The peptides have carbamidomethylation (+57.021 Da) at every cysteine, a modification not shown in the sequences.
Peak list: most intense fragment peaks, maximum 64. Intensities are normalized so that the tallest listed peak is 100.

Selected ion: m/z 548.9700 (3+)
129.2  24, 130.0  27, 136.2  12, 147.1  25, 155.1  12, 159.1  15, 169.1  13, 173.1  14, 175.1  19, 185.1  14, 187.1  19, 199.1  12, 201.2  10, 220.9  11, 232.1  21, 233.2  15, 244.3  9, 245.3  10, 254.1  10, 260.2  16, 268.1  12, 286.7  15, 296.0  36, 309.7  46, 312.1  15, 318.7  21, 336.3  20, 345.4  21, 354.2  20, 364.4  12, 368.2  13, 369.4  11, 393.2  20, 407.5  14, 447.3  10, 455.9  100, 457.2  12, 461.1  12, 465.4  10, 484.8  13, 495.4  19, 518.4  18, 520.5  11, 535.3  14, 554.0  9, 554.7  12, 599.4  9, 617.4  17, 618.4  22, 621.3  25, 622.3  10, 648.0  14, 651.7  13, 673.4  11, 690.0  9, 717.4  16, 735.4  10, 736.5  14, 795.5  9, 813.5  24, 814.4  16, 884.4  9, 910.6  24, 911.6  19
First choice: GPKDHTVPPVVEELK (high, 99%)
Modified residues: none; Chemical formula: C74H121N19O23; Mass error: -0.1 ppm; Share of listed intensity explained: 35%; Backbone bonds with an ion: 10 of 14; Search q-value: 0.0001; Observed mass: 1643.888 Da; Order not fixed by the main ion series: G1-P2, K3-H5
Matched peaks:
| m/z | ion |
|---|---|
| 147.1 | y1 |
| 260.2 | y2 |
| 518.4 | y4 |
| 617.4 | y5 |
| 813.5 | y7 |
| 407.5 | y7^2 |
| 910.6 | y8 |
| 455.9 | y8^2 |
| 155.1 | b2 |
| 535.3 | b5 |
| 268.1 | b5^2 |
| 318.7 | b6^2 |
| 735.4 | b7 |
| 368.2 | b7^2 |
| 465.4 | b9^2 |
| 599.4 | y5-H2O |
| 309.7 | y5^2 or b6-H2O^2 |

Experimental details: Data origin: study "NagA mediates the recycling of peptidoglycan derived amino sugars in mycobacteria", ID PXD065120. Species of origin: Mycolicibacterium smegmatis. Recorded for this sample: material: whole cells; medium: Middlebrook 7H9; time: mid-exponential phase (OD600 0.8); genotype: nagA deletion mutant. Protease used: trypsin. Instrument for these spectra: Orbitrap Fusion. MS2 resolution: low (0.5 m/z tolerance).